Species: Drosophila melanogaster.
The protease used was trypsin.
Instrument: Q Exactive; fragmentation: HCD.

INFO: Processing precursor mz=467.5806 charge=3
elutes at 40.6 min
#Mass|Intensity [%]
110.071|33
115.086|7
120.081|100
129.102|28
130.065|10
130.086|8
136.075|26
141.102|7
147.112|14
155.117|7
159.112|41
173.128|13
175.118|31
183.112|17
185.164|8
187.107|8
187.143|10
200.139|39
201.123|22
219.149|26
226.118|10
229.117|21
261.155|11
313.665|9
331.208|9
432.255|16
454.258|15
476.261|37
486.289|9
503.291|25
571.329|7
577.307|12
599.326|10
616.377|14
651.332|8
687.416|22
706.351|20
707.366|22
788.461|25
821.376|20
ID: VFNDHTALATGVR
Estimated probability: 99%
Mods: none | Elemental formula: C61H97N19O19 | Calculated monoisotopic mass: 1399.7208 Da | Error: -0.6 ppm | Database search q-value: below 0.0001 | Source protein: Pre-mRNA-processing factor 19 (Prp19, Q7KLW9)
Interpreted peaks: immonium H = 110.071, immonium F = 120.081, y1 = 175.118, a2 = 219.149, y3 = 331.208, y4 = 432.255, y9-H2O++ = 454.258, y5 = 503.291, y6 = 616.377, y12++ = 651.332, y7 = 687.416, y8 = 788.461